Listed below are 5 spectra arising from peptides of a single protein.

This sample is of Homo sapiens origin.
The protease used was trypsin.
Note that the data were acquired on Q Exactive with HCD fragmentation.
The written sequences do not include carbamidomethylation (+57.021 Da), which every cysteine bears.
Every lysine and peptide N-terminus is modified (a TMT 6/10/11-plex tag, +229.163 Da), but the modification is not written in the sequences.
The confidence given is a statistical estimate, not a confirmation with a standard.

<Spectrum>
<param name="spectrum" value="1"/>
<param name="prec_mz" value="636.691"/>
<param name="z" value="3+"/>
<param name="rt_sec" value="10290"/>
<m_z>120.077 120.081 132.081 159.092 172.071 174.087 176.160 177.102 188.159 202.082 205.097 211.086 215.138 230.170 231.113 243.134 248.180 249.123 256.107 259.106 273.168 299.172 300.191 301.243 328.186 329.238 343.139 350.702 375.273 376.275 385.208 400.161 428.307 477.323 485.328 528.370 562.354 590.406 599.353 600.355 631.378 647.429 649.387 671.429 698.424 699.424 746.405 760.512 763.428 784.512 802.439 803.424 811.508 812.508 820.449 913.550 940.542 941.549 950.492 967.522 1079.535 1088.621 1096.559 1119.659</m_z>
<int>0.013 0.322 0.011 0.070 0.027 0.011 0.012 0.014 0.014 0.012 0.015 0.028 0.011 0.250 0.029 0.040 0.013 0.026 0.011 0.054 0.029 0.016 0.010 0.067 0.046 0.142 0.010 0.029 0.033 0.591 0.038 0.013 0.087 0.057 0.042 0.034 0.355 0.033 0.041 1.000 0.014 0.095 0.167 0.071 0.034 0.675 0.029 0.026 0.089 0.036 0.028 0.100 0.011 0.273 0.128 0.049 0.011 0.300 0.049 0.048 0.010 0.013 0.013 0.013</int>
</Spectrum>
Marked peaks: 120.081 = imm(F) | 159.092 = imm(W) | 172.071 = int. GN | 174.087 = int. NS-CO | 177.102 = int. FG-CO | 202.082 = int. NS | 205.097 = int. FG | 215.138 = int. LE-CO | 230.170 = tag ion | 243.134 = int. LE | 259.106 = int. GNS | 273.168 = y2-NH3^2+ | 301.243 = a1 | 328.186 = int. DVL | 329.238 = b1 | 376.275 = y1 | 385.208 = int. GDVL | 428.307 = b2 | 485.328 = b3 | 562.354 = y2 | 600.355 = b4 | 631.378 = y3-H2O | 649.387 = y3 | 671.429 = a5 | 699.424 = b5 | 746.405 = y4-NH3 | 763.428 = y4 | 784.512 = a6 | 802.439 = y5-H2O | 803.424 = y5-NH3 | 812.508 = b6 | 820.449 = y5 | 913.550 = a7 | 941.549 = b7 | 950.492 = y6-NH3 | 967.522 = y6 | 1079.535 = y7-NH3 | 1088.621 = b8 | 1096.559 = y7
Candidate sequences:
  VVGDVLEFGNSWK, 99%

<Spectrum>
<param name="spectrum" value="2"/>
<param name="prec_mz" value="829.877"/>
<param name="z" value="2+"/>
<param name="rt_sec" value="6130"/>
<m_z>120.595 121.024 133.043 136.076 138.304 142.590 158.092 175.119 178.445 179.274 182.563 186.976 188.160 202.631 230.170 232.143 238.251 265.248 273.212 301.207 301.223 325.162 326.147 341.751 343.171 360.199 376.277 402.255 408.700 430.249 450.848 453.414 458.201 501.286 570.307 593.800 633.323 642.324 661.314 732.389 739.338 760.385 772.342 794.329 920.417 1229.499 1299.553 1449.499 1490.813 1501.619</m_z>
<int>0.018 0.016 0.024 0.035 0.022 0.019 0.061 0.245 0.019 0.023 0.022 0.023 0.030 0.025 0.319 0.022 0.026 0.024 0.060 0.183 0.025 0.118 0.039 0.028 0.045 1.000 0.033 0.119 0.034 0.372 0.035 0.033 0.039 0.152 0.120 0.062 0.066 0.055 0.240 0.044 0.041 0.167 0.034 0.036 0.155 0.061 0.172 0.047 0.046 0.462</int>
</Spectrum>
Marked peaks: 133.043 = imm(C(cam)) | 136.076 = imm(Y) | 158.092 = y1-NH3 | 175.119 = y1 | 230.170 = tag ion | 273.212 = a1 | 301.207 = b1 | 343.171 = y3-NH3 | 360.199 = y3 | 402.255 = a2 | 430.249 = b2 | 458.201 = y4-NH3 | 501.286 = b3 | 633.323 = a4 | 661.314 = b4 | 732.389 = a5 | 739.338 = y6 | 760.385 = b5 | 920.417 = b6 | 1229.499 = y10 | 1299.553 = b9
Candidate sequences:
  AEACVCTYN(deam)GQR, 99%

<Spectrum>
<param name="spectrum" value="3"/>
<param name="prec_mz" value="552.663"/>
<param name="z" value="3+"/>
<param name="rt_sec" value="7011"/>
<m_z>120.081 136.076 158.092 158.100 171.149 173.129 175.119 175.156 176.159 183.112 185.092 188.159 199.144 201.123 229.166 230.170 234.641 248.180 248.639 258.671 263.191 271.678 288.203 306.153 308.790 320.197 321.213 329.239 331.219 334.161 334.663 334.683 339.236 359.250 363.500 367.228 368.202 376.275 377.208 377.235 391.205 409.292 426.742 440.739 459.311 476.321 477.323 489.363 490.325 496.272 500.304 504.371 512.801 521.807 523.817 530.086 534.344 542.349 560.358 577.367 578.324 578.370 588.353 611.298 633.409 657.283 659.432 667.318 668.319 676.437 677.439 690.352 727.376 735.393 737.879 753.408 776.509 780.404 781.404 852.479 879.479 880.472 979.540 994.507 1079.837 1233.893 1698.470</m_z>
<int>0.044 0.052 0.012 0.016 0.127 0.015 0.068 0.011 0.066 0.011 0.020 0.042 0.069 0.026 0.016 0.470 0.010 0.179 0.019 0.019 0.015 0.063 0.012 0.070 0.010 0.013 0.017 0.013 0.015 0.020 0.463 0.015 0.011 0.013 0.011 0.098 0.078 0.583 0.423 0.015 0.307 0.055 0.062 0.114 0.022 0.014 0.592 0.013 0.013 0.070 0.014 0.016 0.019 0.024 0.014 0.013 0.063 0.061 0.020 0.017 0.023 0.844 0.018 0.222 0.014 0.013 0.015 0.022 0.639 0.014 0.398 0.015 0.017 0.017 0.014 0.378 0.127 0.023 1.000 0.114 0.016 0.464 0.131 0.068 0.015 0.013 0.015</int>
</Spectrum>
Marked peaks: 171.149 = int. VV-CO | 173.129 = int. VT-CO | 183.112 = int. VT-H2O | 199.144 = int. VV | 201.123 = int. VT | 230.170 = tag ion | 248.639 = b2^2+ | 306.153 = b3^2+ | 334.663 = b4^2+ | 339.236 = a1 | 359.250 = y1-NH3 | 367.228 = b1 | 376.275 = y1 | 391.205 = b5^2+ | 440.739 = b6^2+ | 459.311 = y2-H2O | 477.323 = y2 | 496.272 = b2 | 560.358 = y3-H2O | 578.370 = y3 | 611.298 = b3 | 659.432 = y4-H2O | 668.319 = b4 | 677.439 = y4 | 753.408 = a5 | 776.509 = y5 | 781.404 = b5 | 852.479 = a6 | 880.472 = b6 | 979.540 = b7
Candidate sequences:
  HQ(deam)DGLVVVTTK, 99%

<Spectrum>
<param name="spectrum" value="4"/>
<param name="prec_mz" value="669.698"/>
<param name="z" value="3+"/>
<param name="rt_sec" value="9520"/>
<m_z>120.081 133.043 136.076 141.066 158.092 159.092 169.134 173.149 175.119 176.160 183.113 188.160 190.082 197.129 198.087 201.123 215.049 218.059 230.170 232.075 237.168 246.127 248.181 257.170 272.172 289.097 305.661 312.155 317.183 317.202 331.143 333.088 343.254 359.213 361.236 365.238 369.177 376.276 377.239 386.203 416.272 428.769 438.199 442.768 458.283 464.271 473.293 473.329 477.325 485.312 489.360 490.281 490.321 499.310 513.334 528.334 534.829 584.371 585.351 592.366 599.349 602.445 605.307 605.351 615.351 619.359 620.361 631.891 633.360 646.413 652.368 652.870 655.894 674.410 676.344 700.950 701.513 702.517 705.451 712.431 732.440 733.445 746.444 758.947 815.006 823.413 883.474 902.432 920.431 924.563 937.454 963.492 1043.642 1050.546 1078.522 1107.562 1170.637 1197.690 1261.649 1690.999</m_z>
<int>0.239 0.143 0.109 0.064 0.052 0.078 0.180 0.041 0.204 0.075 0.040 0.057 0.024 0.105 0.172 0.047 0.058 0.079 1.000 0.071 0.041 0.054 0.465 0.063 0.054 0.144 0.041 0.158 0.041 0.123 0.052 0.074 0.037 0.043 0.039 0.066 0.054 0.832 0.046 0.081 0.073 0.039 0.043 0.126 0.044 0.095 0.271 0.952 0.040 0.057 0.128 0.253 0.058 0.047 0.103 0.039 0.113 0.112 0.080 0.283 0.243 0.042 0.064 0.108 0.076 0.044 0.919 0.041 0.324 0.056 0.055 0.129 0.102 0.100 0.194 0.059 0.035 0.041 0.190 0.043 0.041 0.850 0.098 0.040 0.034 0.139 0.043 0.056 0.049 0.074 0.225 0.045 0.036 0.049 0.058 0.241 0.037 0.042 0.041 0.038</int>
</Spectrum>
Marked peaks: 120.081 = imm(F) | 133.043 = imm(C(cam)) | 230.170 = tag ion | 237.168 = y2^2+ | 312.155 = int. PVD | 317.183 = y3^2+ | 317.202 = b1 | 331.143 = int. GCI | 333.088 = int. DGC | 369.177 = int. PVDG | 376.276 = y1 | 416.272 = b2 | 473.293 = b3 | 473.329 = y2 | 592.366 = a4 | 615.351 = y3-H2O | 620.361 = b4 | 633.360 = y3 | 705.451 = a5 | 733.445 = b5 | 746.444 = y4 | 963.492 = y6 | 1078.522 = y7 | 1261.649 = b10
Candidate sequences:
  SVGFIPVDGCICPK, 99%

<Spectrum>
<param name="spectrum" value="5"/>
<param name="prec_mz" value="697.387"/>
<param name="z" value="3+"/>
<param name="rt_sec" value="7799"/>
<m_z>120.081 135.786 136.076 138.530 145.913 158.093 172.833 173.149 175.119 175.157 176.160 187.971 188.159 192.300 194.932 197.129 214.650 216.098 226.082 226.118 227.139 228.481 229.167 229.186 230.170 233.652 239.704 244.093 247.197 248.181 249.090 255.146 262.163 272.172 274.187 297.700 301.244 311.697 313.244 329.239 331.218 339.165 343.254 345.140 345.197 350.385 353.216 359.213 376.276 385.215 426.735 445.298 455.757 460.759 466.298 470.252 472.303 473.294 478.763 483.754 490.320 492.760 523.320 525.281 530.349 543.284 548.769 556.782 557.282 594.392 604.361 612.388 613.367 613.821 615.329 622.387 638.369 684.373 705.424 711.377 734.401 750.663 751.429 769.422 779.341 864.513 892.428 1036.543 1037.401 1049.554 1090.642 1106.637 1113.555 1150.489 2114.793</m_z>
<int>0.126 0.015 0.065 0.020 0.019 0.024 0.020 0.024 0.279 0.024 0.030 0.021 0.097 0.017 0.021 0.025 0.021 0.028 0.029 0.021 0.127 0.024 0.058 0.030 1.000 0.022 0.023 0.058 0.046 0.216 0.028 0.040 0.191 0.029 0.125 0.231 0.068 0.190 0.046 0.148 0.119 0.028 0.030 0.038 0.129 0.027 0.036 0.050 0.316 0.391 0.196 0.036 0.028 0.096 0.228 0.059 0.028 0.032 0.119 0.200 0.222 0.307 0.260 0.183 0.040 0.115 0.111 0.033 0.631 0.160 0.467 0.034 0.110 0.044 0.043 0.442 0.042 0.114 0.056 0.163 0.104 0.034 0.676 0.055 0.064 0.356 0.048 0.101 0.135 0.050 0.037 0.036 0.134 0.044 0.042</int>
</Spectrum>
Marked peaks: 120.081 = imm(F) | 216.098 = int. TN | 226.082 = int. NE-H2O | 230.170 = tag ion | 233.652 = b2^2+ | 244.093 = int. NE | 249.090 = int. M(ox)T | 262.163 = b3^2+ | 301.244 = a1 | 311.697 = b4^2+ | 329.239 = b1 | 345.140 = int. TNE | 376.276 = y1 | 385.215 = b5^2+ | 426.735 = b6-H2O^2+ | 466.298 = b2 | 473.294 = y2-NH3 | 483.754 = b7-H2O^2+ | 490.320 = y2 | 492.760 = b7^2+ | 523.320 = b3 | 548.769 = b8-NH3^2+ | 557.282 = b8^2+ | 594.392 = a4 | 604.361 = y3 | 613.821 = b9^2+ | 622.387 = b4 | 705.424 = b5-CH4SO | 734.401 = y4-NH3 | 751.429 = y4 | 769.422 = b5 | 864.513 = y5 | 1049.554 = b8-CH4SO | 1106.637 = y7 | 1113.555 = b8
Candidate sequences:
  VHGVM(ox)TNEIIFNNK, 99%

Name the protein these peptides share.
Mucin-5AC (MUC5AC, P98088).